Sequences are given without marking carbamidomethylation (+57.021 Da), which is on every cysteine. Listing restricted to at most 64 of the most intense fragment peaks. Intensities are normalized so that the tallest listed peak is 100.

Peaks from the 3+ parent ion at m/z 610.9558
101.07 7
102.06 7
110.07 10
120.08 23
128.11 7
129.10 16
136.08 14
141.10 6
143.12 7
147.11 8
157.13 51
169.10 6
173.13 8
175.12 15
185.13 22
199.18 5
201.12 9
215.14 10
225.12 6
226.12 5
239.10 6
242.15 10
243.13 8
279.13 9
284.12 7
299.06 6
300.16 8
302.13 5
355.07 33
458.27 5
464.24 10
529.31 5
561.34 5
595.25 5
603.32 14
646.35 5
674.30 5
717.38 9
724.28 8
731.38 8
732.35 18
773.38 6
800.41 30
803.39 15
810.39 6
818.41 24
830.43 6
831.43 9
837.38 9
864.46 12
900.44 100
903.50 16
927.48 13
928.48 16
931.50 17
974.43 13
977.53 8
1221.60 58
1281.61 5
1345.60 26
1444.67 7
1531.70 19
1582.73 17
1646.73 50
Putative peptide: ALDSVLEEHLESAM[Oxidation]DR (99%)
Elemental formula: C75H123N21O30S; Calculated monoisotopic mass: 1829.8465 Da; Share of listed intensity explained: 32%; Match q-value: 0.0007; From protein: HEAT repeat-containing protein 1 (HEATR1, A0A8V0Y8Z0); Position in protein: 515-530; Order not fixed by the main ion series: A1-L2, L6-E8, S12-D15
Labelled peaks:
101.07 7 unknown
102.06 7 immonium E
110.07 10 immonium H
120.08 23 unknown
128.11 7 unknown
129.10 16 unknown
136.08 14 unknown
141.10 6 unknown
143.12 7 unknown
147.11 8 unknown
157.13 51 a2
169.10 6 unknown
173.13 8 unknown
175.12 15 y1
185.13 22 b2
199.18 5 unknown
201.12 9 unknown
215.14 10 unknown
225.12 6 unknown
226.12 5 unknown
239.10 6 unknown
242.15 10 unknown
243.13 8 unknown
279.13 9 unknown
284.12 7 internal-DSV-H2O
299.06 6 unknown
300.16 8 b3
302.13 5 internal-DSV
355.07 33 unknown
458.27 5 unknown
464.24 10 unknown
529.31 5 unknown
561.34 5 unknown
595.25 5 y5
603.32 14 unknown
646.35 5 unknown
674.30 5 unknown
717.38 9 unknown
724.28 8 y6
731.38 8 unknown
732.35 18 unknown
773.38 6 y7-CH4SO
800.41 30 unknown
803.39 15 unknown
810.39 6 unknown
818.41 24 unknown
830.43 6 unknown
831.43 9 unknown
837.38 9 y7
864.46 12 unknown
900.44 100 unknown
903.50 16 unknown
927.48 13 unknown
928.48 16 unknown
931.50 17 unknown
974.43 13 y8
977.53 8 unknown
1221.60 58 unknown
1281.61 5 y11-CH4SO
1345.60 26 y11
1444.67 7 y12
1531.70 19 y13
1582.73 17 y14-CH4SO
1646.73 50 y14

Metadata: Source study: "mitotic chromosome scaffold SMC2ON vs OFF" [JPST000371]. The sample is from Gallus gallus. Sample details: material: mitotic chromosome scaffold; silac mix: SMC2 on versus SMC2 off. Enzymatic digestion was performed using trypsin. The spectra were recorded on LTQ Orbitrap Velos.